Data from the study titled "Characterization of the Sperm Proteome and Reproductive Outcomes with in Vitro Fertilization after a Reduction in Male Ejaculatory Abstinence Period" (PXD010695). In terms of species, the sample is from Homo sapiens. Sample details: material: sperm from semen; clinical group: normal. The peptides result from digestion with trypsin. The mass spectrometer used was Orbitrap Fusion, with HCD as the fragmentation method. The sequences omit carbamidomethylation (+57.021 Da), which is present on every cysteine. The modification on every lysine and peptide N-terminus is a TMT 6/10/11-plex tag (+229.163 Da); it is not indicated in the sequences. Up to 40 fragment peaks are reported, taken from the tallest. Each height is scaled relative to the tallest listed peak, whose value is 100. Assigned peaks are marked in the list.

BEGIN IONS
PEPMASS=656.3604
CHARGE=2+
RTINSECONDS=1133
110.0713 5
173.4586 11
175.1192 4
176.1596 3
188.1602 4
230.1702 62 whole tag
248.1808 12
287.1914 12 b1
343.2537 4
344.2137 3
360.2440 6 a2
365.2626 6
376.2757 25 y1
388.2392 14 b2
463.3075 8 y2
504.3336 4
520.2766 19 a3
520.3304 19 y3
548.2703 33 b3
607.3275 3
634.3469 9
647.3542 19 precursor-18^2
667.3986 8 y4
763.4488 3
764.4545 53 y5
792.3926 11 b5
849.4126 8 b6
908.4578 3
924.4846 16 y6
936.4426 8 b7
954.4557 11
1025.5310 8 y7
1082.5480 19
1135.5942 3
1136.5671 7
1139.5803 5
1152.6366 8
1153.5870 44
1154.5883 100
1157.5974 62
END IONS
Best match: GTCPFGSK
Confidence: 99%
Also possible: none found
Molecular formula: C52[13C]8H96N12[15N]2O16S; Error: +0.3 ppm; Taxon: Homo sapiens; Neutral mass: 1310.706 Da; Stretches of unproven order: none